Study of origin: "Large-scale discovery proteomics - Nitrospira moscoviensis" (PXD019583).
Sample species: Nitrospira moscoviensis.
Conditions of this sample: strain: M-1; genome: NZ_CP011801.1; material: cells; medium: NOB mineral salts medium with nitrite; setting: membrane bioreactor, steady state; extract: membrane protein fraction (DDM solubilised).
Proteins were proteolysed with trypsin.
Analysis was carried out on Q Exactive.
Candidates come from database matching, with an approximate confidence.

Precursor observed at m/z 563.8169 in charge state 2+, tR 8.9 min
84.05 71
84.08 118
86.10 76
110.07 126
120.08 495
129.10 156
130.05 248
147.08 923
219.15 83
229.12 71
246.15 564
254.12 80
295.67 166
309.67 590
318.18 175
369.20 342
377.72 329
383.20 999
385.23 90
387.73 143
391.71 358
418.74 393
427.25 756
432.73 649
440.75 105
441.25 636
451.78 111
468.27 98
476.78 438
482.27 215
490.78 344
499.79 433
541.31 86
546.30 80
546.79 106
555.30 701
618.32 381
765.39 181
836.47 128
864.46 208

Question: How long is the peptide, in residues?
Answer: The peptide is 9 residues long.

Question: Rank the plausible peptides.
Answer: {"NRRAHFVVQ": "99%"}

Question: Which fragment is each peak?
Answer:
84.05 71 Q-NH3 immonium
84.08 118 n/a
86.10 76 n/a
110.07 126 H immonium
120.08 495 F immonium
129.10 156 n/a
130.05 248 y1-NH3
147.08 923 y1
219.15 83 n/a
229.12 71 y2-NH3
246.15 564 y2
254.12 80 b2-NH3
295.67 166 n/a
309.67 590 b5-NH3^2
318.18 175 b5^2
369.20 342 n/a
377.72 329 n/a
383.20 999 b6-NH3^2
385.23 90 n/a
387.73 143 n/a
391.71 358 b6^2
418.74 393 n/a
427.25 756 b3
432.73 649 b7-NH3^2
440.75 105 n/a
441.25 636 b7^2
451.78 111 n/a
468.27 98 n/a
476.78 438 n/a
482.27 215 b8-NH3^2
490.78 344 b8^2
499.79 433 n/a
541.31 86 n/a
546.30 80 n/a
546.79 106 n/a
555.30 701 p-NH3^2
618.32 381 b5-NH3
765.39 181 b6-NH3
836.47 128 n/a
864.46 208 b7-NH3

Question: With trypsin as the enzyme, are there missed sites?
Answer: The sequence shows 2: after R2 and R3.

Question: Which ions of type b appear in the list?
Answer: b3, b5, b6, b7 and b8.

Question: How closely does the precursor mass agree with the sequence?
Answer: The theoretical m/z is 563.8151, which gives an error of +3.3 ppm.

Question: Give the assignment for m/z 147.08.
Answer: m/z 147.08, ion y1, the last residue (Q), charge 1+.